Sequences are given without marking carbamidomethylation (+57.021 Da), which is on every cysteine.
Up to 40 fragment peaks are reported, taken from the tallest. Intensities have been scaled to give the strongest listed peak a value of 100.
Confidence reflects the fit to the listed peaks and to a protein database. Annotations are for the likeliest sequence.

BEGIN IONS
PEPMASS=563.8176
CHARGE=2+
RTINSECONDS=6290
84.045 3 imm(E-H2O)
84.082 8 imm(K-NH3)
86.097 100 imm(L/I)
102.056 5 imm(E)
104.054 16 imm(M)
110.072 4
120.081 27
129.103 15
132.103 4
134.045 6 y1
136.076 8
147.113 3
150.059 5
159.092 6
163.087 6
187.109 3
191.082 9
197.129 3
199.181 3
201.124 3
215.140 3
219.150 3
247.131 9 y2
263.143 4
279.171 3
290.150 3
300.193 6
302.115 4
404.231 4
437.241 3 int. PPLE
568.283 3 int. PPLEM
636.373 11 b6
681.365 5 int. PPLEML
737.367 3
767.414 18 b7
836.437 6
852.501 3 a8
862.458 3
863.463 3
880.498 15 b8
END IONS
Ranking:
- KAPPLEMLLD	0.75
- none of these	0.25
Neutral mass: 1125.621 Da

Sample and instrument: The sample originates from Nematostella vectensis. Recorded for this sample: material: whole polyps (3 females pooled); strain: North Carolina population; treatment: control (20 °C, normal conditions). The proteins were cleaved with trypsin. The peptide ions were fragmented by HCD; the mass spectrometer was Q Exactive.